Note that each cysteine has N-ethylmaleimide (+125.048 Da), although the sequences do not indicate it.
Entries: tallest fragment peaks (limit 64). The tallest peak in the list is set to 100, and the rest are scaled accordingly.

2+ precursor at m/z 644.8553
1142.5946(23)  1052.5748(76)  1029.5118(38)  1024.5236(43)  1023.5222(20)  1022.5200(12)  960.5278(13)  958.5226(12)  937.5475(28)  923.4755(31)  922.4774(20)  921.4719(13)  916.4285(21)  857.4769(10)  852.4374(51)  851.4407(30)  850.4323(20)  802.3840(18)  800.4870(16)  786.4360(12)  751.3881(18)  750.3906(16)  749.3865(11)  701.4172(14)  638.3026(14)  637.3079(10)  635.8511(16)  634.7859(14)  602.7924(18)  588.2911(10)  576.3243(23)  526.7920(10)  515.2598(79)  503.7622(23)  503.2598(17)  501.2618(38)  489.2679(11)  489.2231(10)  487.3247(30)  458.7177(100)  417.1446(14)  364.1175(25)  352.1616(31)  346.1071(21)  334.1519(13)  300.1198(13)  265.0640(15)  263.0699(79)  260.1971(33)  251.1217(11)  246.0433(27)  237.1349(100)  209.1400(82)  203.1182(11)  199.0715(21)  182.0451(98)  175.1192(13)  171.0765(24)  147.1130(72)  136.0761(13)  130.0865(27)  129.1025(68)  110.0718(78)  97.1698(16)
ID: HVDHVVDNLIK 0.99
Mods: none; Calculated mass: 1287.6935 Da; Mass error: +1.9 ppm; Intensity explained: 54%; Measured neutral mass: 1287.696 Da; Order not fixed by the main ion series: V6-D7
Peak annotations: 147.11 (y1); 260.20 (y2); 487.32 (y4); 701.42 (y6); 800.49 (y7); 937.55 (y8); 1052.57 (y9); 526.79 (y9(2+)); 576.32 (y10(2+)); 237.13 (b2); 352.16 (b3); 489.22 (b4); 588.29 (b5); 802.38 (b7); 916.43 (b8); 458.72 (b8(2+)); 1029.51 (b9); 515.26 (b9(2+)); 1142.59 (b10); 129.10 (y1-18); 130.09 (y1-17); 334.15 (b3-18); 209.14 (a2); 635.85 (parent-18(2+)); 110.07 (Imm-H)

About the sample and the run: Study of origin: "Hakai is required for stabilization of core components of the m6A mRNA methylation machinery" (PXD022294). Species sampled: Drosophila melanogaster. Peptides were produced with trypsin as the protease. Acquisition details: instrument Q Exactive Plus, fragmentation HCD.